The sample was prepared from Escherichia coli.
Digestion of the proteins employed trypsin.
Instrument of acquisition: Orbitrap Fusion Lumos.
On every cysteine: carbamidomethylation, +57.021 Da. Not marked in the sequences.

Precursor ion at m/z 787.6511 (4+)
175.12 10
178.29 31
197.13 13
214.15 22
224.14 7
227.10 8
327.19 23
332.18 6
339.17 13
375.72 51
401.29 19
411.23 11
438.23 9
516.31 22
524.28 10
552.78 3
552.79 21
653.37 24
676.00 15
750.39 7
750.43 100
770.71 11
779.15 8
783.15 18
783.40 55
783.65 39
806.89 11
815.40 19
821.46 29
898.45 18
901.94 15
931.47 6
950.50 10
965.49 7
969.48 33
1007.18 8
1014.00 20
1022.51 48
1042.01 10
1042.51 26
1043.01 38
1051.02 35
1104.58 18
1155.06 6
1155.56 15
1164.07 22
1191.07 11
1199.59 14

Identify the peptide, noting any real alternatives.
QLNVFEGERVERGDVISDGPEAPHDILR
Probability: 0.99

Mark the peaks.
750.43 is y6 | 783.40 is precursor-17^4 | 375.72 is y6^2 | 1022.51 is b18^2 | 783.65 is precursor-17^4 iso1 | 1043.01 is b19-17^2 iso1 | 1051.02 is b19^2 | 969.48 is y26^3 | 821.46 is y7 | 1042.51 is b19-17^2 | 653.37 is y5 | 327.19 is y5^2 | 516.31 is y4 | 214.15 is a2 | 1164.07 is b21^2 | 552.79 is y10^2 | 1014.00 is b18-17^2 | 401.29 is y3 | 815.40 is b14^2 | 1104.58 is y10 | 898.45 is y24^3 | 783.15 is precursor-18^4 | 1155.56 is b21-18^2 iso1 | 1199.59 is b22^2 | 339.17 is b3-17 | 411.23 is y7^2 | 1191.07 is b22-17^2 | 806.89 is b14-17^2 | 175.12 is y1 | 524.28 is y9^2 | 1042.01 is b19-18^2 | 950.50 is y8 | 438.23 is b4-17 | 1007.18 is y27^3 | 227.10 is int PE | 224.14 is b2-18 | 1155.06 is b21-18^2 | 931.47 is y25^3